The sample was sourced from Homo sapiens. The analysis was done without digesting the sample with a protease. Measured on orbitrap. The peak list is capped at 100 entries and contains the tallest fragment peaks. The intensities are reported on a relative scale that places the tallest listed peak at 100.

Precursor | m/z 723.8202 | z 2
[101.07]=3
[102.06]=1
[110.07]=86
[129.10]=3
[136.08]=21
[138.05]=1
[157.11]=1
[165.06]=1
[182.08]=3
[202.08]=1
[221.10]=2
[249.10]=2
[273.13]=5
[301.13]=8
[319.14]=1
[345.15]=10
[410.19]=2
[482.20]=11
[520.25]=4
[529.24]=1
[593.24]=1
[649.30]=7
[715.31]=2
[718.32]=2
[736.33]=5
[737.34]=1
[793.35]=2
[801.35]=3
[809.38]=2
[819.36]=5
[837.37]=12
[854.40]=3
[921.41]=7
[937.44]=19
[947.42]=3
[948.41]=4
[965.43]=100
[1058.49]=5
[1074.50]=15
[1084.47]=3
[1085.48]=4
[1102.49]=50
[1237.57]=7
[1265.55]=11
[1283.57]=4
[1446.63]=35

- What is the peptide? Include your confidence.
  RSFEESTQHYY
Match probability: 99%

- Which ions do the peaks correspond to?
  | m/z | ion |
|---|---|
| 965.43 | b8 |
| 110.07 | immonium H |
| 1102.49 | b9 |
| 1446.63 | precursor |
| 136.08 | immonium Y |
| 937.44 | a8 |
| 1074.50 | a9 |
| 837.37 | b7 |
| 482.20 | y3 |
| 1265.55 | b10 |
| 345.15 | y2 |
| 301.13 | internal-HY |
| 649.30 | b5 |
| 1237.57 | a10 |
| 819.36 | b7-H2O |
| 736.33 | b6 |
| 273.13 | internal-HY-CO |
| 1085.48 | b9-H2O iso1 |
| 520.25 | b4 |
| 948.41 | b8-NH3 |
| 1084.47 | b9-H2O |
| 947.42 | b8-H2O |
| 101.07 | immonium Q |
| 182.08 | y1 |
| 809.38 | a7 |
| 718.32 | b6-H2O |
| 410.19 | b7-H2O++ |
| 102.06 | immonium E |
| 593.24 | y4-NH3 |

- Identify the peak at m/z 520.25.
  m/z 520.25 is assigned as b4, that is, the first 4 residues (RSFE), charge 1+.

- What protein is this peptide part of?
  Calcium-responsive transactivator (SS18L1, O75177), residues 293 to 303.

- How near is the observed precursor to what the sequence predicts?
  Error in ppm: +3.2 (calculated m/z 723.8179).

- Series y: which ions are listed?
  y1, y2 and y3.